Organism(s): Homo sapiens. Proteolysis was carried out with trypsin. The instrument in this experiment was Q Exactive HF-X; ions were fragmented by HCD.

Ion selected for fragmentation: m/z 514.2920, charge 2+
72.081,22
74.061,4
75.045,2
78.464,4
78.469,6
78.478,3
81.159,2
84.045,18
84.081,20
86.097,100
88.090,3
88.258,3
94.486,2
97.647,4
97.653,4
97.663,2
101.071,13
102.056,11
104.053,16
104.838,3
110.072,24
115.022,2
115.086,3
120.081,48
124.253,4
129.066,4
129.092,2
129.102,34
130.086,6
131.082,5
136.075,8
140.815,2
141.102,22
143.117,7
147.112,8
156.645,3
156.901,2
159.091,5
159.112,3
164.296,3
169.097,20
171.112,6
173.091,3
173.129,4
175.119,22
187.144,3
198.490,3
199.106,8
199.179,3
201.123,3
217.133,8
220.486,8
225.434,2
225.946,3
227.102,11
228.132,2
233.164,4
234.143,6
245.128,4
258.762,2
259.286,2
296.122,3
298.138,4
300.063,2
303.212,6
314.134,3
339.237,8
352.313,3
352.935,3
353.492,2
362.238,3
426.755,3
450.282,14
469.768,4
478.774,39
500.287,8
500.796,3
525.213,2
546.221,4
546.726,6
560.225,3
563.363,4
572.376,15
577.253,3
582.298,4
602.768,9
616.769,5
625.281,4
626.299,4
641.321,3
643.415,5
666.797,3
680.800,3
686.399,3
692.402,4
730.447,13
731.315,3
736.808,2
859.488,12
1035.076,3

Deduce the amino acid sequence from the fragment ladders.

Precursor (2+) at m/z 514.2920: neutral mass 1026.569 Da.

y-ion series, C-terminus onward, starting at 19.018 (water plus a proton):
y1 147.112: +128.094 = K
y2 234.143: +87.031 = S
y3 362.238: +128.095 = K
y5 572.376: +210.138 = a gap that may be L/I + P (this step gives no order)
y6 643.415: +71.039 = A
y7 730.447: +87.032 = S
y8 859.488: +129.041 = E
Gap from the last y ion to MH+: 168.09 = a gap that may be A + P (this step gives no order)

b fragments, read from the N-terminus, starting with one proton (1.007):
b2 169.097: +168.090 = a gap that may be A + P (this step gives no order)
b3 298.138: +129.041 = E

That gives <gap 168.090>ESA<gap 210.138>KSK; these steps do not settle the rest.

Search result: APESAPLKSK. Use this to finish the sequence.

168.090 = AP (calculated 168.090)
210.138 = PL (calculated 210.137)
Calculated mass 1026.571 Da; observed 1026.569 Da.

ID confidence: 99%
Peak identities:
| m/z | ion |
|---|---|
| 84.045 | imm(E-H2O) |
| 84.081 | imm(K-NH3) |
| 86.097 | imm(L/I) |
| 102.056 | imm(E) |
| 129.102 | y1-H2O |
| 130.086 | y1-NH3 |
| 141.102 | a2 |
| 147.112 | y1 |
| 169.097 | b2 |
| 234.143 | y2 |
| 296.122 | internal PES-H2O |
| 298.138 | b3 |
| 314.134 | internal PES |
| 339.237 | internal PLK |
| 362.238 | y3 |
| 469.768 | y9-H2O^2+ |
| 478.774 | y9^2+ |
| 572.376 | y5 |
| 643.415 | y6 |
| 730.447 | y7 |
| 859.488 | y8 |